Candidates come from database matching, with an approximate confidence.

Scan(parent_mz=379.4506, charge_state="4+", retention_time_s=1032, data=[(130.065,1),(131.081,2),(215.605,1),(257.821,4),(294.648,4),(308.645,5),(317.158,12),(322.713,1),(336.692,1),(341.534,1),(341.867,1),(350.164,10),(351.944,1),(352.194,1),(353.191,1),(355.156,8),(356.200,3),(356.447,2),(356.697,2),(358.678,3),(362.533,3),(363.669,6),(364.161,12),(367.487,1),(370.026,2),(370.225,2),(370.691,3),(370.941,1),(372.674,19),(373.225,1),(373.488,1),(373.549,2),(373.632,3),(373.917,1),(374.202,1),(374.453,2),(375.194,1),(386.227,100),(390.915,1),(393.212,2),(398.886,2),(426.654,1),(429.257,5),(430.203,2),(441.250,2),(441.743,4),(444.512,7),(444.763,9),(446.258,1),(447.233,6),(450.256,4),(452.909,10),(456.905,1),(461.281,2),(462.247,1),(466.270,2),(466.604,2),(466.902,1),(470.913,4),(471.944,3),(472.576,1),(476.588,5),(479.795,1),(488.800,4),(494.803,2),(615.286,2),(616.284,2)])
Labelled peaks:
  131.081 a2
  215.605 b4++
  257.821 y7+++
  308.645 b5++
  362.533 y9+++
  363.669 b6-H2O++
  364.161 b6-NH3++
  372.674 b6++
  375.194 precursor-NH3++++
  386.227 y7++
  430.203 b4
  441.250 y8-H2O++
  441.743 y8-NH3++
  450.256 y8++
  452.909 y11+++
  476.588 y12+++
  616.284 b5
Match: SARDWQPANKRSV 90%
Modifications: none; Elemental formula: C64H103N23O20; Backbone bonds with an ion: 5 of 12; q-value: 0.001; Protein: Ribulose bisphosphate carboxylase small subunit, chloroplastic 2 (RBCS2, P08475); Position in protein: 173-185; Observed mass: 1513.773 Da; Termini: one end was not made by the enzyme; Order not fixed by the main ion series: R3-D4, P7-V13

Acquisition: Species sampled: Chlamydomonas reinhardtii. Co-fractionation and crosslinking mass spectrometry to discover conserved protein complexes in Chlamydomonas reinhardtii. A native cell extract was separated by size exclusion chromatography. Each fraction was crosslinked with DSSO and digested with trypsin or chymotrypsin, and each digest was run twice. The sample: run type: fraction series; strain: UTEX 90; material: whole-cell native extract; treatment: DSSO crosslinking (0.5 mM, 1 hour); extract: size exclusion chromatography fraction of native extract; fraction: SEC fraction 16. The proteins underwent chymotrypsin digestion. Tandem mass spectra were obtained on Orbitrap Fusion Lumos by means of CID fragmentation.